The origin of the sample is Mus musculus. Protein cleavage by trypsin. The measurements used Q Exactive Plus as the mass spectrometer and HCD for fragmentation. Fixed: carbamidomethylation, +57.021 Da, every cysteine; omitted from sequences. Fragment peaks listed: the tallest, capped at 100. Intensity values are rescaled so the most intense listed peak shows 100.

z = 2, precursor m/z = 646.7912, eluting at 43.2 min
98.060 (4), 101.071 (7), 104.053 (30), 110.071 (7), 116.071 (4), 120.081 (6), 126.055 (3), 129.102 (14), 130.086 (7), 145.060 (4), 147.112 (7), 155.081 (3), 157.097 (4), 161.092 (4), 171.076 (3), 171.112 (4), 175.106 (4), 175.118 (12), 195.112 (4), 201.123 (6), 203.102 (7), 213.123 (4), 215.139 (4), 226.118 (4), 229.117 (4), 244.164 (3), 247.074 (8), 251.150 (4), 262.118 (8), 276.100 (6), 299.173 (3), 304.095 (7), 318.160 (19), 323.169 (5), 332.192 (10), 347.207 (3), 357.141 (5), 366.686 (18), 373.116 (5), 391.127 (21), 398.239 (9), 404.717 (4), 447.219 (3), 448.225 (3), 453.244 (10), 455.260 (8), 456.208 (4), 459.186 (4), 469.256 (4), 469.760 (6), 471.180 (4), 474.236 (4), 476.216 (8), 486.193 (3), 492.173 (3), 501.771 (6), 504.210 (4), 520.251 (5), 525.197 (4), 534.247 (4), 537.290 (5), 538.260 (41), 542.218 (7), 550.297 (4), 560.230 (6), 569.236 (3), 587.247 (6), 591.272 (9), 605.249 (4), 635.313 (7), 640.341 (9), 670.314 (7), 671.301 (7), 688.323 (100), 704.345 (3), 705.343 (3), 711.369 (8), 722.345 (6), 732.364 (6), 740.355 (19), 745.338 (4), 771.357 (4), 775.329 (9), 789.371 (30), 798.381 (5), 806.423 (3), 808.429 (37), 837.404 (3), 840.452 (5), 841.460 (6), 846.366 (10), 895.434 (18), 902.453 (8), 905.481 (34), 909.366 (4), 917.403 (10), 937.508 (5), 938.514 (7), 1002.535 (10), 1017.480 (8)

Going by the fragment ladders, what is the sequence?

The 2+ precursor at m/z 646.7912 corresponds to a neutral mass of 1291.568 Da.

We read the y series from the C-terminus, starting from water plus a proton (19.018):
y1 147.112: +128.094 = K
y3 332.192: +185.080 = possibly A + N, or G + Q
y4 447.219: +115.027 = D
y5 534.247: +87.028 = S
y6 591.272: +57.025 = G
y7 688.323: +97.051 = P
y8 789.371: +101.048 = T
y9 902.453: +113.082 = L/I
y10 1017.480: +115.027 = D
Last y -> MH+ (whole peptide): 275.10 = possibly M(+15.99) + Q

Stepping through the b ions from the N-terminus, beginning from a proton (1.007):
b2 145.060: +144.053 = possibly G + S
b3 276.100: +131.040 = M
b4 391.127: +115.027 = D
b5 504.210: +113.083 = L/I
b 846.366: +342.156 = a stretch that the mass alone does not identify

Result: (144.053 Da)MDLTPGSD(185.080 Da)K, incomplete where a mass is shown. L is written for L/I.

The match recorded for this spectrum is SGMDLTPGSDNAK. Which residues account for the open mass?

SG accounts for the 144.053 gap (calc. 144.053).
NA accounts for the 185.080 gap (calc. 185.080).
Whole peptide: calculated 1291.571 Da, measured 1291.568.

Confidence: near certain, 99%
Marked peaks:
y1 147.11
y3 332.19
y4 447.22
y5 534.25
y6 591.27
y7 688.32
y8 789.37
y9 902.45
y10 1017.48
b2 145.06
b3 276.10
b4 391.13
b5 504.21
b9 846.37
y1-H2O 129.10
y1-NH3 130.09
y2-NH3 201.12
y7-H2O 670.31
y7-NH3 671.30
y8-H2O 771.36
b4-H2O 373.12
b6-H2O 587.25
a5 476.22
internal GMD 304.10
internal PGSD 357.14
internal PGSDN 471.18
internal PGSDNA 542.22
immonium M 104.05